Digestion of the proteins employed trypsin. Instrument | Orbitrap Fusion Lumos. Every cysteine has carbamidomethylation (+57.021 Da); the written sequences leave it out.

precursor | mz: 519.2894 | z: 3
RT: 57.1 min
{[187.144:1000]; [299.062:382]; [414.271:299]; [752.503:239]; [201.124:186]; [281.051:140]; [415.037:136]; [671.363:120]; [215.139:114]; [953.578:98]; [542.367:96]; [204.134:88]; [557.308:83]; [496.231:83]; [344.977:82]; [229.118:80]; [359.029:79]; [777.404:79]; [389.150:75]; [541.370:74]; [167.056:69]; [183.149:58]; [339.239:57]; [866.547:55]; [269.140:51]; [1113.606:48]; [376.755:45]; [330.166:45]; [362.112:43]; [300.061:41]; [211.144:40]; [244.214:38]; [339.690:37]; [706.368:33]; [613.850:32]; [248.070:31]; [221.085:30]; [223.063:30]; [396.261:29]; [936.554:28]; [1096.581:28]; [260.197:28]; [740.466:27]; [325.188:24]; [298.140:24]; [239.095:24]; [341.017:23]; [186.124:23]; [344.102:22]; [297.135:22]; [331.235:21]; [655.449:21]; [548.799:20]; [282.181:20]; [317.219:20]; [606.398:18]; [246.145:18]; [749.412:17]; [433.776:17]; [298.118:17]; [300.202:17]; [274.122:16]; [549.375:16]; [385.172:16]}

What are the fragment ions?
y2 +GK	204.134
y3 +L	317.219
y4 +P	414.271
y5 +K	542.367
y6 +I	655.449
y7 +P	752.503
y7^2	376.755
y8 +N	866.547
y8^2	433.776
y9 +S	953.578
y10 +C	1113.606
y10^2	557.308
y11^2 +L	613.850
y12^2 +D	671.363
b2 +TI	215.139
b3 +D	330.166
y2-H2O	186.124
y4-H2O	396.261
y9-NH3	936.554
y10-NH3	1096.581
y10-NH3^2	548.799
a2	187.144
int. PI-CO	183.149
int. ID-CO	201.124
int. PI	211.144
int. ID	229.118
int. CS	248.070
int. LC	274.122
int. NPI	325.188
int. PIK	339.239
int. CSN-H2O	344.102
int. CSN	362.112
int. DLC	389.150
int. PIKPL	549.375
int. PIKPLG	606.398

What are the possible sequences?
TIDLCSNPIKPLGK - almost certain

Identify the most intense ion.
m/z 187.144 is due to a2, that is, the first 2 residues (TI), charge 1+, minus CO.

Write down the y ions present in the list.
y2, y3, y4, y5, y6, y7, y8, y9, y10, y11 and y12.